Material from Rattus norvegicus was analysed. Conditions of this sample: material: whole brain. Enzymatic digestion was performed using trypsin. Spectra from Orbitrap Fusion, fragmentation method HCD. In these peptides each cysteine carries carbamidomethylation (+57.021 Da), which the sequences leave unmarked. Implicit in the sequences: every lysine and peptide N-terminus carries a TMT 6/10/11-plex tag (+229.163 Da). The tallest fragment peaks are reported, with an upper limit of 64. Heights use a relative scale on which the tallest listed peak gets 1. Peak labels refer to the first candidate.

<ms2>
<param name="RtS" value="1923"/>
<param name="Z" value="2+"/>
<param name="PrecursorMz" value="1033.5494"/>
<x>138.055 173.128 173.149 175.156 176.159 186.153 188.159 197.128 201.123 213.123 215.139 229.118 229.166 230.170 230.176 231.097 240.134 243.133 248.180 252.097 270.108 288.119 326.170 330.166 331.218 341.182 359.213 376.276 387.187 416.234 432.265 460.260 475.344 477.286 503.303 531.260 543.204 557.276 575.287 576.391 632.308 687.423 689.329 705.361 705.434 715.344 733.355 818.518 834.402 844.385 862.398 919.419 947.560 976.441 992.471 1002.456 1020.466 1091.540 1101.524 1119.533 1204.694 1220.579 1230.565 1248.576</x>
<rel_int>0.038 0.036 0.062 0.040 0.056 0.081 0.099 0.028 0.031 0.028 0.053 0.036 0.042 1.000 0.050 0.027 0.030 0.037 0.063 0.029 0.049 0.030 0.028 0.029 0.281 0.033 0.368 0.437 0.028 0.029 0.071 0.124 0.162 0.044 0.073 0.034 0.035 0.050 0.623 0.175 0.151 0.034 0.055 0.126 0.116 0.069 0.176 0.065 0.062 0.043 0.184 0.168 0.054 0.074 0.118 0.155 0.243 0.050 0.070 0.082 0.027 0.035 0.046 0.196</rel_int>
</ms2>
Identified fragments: 376.276 y1 +K | 475.344 y2 +V | 576.391 y3 +T | 705.434 y4 +E | 818.518 y5 +I | 947.560 y6 +E | 1204.694 y9 +GTV | 359.213 b1 +E | 460.260 b2 +T | 575.287 b3 +D | 632.308 b4 +G | 733.355 b5 +T | 862.398 b6 +E | 919.419 b7 +G | 1020.466 b8 +T | 1119.533 b9 +V | 1248.576 b10 +E | 687.423 y4-H2O | 557.276 b3-H2O | 715.344 b5-H2O | 844.385 b6-H2O | 1002.456 b8-H2O | 1101.524 b9-H2O | 1230.565 b10-H2O | 331.218 a1 | 432.265 a2 | 705.361 a5 | 834.402 a6 | 992.471 a8 | 1091.540 a9 | 1220.579 a10 | 173.128 int. TV-CO | 201.123 int. TV | 215.139 int. EI-CO | 229.118 int. VE | 231.097 int. TE | 243.133 int. EI | 270.108 int. GTE-H2O | 288.119 int. GTE | 330.166 int. TVE | 387.187 int. EGTV | 230.170 cleaved tag
Proposed peptides:
* ETDGTEGTVEIETVK | 0.99
Mods: only the fixed ones
Chemical formula: C82[13C]8H150N18[15N]2O34
Error: +0.5 ppm
Share of listed intensity explained: 85%
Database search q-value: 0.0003
Protein: Protein phosphatase 1E (Ppm1e, Q80Z30)
Species: Rattus norvegicus
Observed mass: 2065.084 Da